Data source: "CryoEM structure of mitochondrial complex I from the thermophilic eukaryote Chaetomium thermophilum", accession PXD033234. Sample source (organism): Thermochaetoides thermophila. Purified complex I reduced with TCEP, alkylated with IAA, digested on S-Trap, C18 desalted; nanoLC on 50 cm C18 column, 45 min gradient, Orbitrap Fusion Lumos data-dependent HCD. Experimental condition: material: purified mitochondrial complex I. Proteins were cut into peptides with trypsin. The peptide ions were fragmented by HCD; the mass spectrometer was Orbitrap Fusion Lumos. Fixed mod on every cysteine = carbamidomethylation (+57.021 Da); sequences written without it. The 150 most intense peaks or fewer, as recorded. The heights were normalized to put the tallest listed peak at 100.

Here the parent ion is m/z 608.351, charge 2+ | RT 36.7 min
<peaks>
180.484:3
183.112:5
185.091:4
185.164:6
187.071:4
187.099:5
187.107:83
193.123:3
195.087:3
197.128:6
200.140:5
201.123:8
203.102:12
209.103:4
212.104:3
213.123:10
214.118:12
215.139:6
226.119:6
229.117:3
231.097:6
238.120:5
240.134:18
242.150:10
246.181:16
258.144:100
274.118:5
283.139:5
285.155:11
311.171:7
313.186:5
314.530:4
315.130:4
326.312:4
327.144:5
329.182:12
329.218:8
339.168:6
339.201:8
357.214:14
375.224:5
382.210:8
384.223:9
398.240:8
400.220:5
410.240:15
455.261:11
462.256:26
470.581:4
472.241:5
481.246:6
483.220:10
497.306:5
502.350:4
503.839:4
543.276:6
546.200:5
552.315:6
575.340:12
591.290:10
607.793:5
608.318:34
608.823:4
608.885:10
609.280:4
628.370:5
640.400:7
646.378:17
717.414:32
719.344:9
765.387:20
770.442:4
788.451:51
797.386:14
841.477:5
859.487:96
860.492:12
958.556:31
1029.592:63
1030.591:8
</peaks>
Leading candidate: SVAVAAAAISEKV
Match confidence: 99%
Mods: none | Share of listed intensity explained: 66% | Bond coverage: 10 of 12 | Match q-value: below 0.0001 | From protein: Ubiquinol-cytochrome c chaperone domain-containing protein (CTHT_0025120, G0S5Q7) | Location: 318-330 | Protein's organism: Chaetomium thermophilum | Measured neutral mass: 1214.687 Da
Identified fragments:
mz,ion
183.112,int IS-H2O
187.107,b2
201.123,int IS
214.118,int AAA
240.134,b3-H2O
242.150,int AVA
246.181,y2
258.144,b3
285.155,int AAAA
313.186,int AVAA
329.218,a4
339.201,b4-H2O
357.214,b4
375.224,y3
410.240,b5-H2O
462.256,y4
552.315,b7-H2O
575.340,y5
628.370,y6-H2O
646.378,y6
717.414,y7
770.442,y8-H2O
788.451,y8
841.477,b10
859.487,y9
860.492,y9 iso1
958.556,y10
1029.592,y11
1030.591,y11 iso1